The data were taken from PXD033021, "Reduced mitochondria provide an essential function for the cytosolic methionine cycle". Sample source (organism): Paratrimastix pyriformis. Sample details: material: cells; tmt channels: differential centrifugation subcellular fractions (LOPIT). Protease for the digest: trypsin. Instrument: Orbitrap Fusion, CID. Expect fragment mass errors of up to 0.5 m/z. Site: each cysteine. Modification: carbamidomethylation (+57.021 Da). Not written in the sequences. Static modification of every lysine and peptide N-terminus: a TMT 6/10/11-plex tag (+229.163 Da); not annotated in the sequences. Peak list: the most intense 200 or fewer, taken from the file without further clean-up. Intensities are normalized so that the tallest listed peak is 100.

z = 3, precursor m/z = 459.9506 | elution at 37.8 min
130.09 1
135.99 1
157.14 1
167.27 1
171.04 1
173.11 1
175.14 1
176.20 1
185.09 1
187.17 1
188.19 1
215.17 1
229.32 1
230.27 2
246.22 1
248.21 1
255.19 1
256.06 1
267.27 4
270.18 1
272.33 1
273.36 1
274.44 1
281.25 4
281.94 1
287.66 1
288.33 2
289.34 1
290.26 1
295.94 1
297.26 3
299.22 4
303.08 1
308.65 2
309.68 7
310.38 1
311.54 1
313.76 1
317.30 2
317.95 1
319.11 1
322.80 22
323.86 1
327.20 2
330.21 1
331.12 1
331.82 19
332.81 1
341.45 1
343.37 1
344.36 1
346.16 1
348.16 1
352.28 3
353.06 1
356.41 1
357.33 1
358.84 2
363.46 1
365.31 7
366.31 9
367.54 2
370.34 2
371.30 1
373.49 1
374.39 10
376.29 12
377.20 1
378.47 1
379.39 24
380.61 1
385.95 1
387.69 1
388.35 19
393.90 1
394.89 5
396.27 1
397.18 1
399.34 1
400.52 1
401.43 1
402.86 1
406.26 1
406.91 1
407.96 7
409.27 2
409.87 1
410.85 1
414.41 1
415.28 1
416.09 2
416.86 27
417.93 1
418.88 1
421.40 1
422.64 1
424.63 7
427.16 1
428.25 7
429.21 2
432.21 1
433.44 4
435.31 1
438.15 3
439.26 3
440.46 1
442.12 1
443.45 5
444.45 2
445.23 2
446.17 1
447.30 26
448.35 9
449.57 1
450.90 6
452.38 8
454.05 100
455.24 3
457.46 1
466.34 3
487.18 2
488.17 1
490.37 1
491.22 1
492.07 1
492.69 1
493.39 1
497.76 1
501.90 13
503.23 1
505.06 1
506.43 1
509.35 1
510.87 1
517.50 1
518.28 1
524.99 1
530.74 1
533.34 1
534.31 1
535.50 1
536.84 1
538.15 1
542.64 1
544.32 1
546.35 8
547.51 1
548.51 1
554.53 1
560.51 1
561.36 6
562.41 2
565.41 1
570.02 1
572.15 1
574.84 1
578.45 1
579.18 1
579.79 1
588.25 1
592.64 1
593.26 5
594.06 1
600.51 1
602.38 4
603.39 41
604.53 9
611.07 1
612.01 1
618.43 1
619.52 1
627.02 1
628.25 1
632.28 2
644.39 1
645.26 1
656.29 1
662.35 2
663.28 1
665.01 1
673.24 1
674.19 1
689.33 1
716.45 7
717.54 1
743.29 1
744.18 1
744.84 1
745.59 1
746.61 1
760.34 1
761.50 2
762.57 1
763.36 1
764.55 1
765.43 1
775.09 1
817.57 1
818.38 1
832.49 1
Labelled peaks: 376.29 is y1 +K | 447.30 is y2 +A | 546.35 is y3 +V | 603.39 is y4 +G | 716.45 is y5 +I | 358.84 is y5^2+ | 561.36 is b3 +HGH | 281.25 is b3^2+ | 662.35 is b4 +T | 331.82 is b4^2+ | 388.35 is b5^2+ +I | 416.86 is b6^2+ +G | 466.34 is b7^2+ +V | 501.90 is b8^2+ +A | 322.80 is b4-H2O^2+ | 379.39 is b5-H2O^2+ | 454.05 is prec-H2O^3+ | 377.20 is y1 isotope | 448.35 is y2 isotope | 547.51 is y3 isotope | 562.41 is b3 isotope | 604.53 is y4 isotope | 663.28 is b4 isotope | 717.54 is y5 isotope
Candidates:
1) HGHTIGVAK | 99%
PTMs: only the fixed ones
Chemical formula: C56[13C]8H106N16[15N]2O15
Backbone bonds with an ion: 6 of 8
Source protein: 40S ribosomal protein S18 (PAPYR_10026, A0ABQ8U6V7)
Location: 198-206
Order not shown by the fragments: H1-H3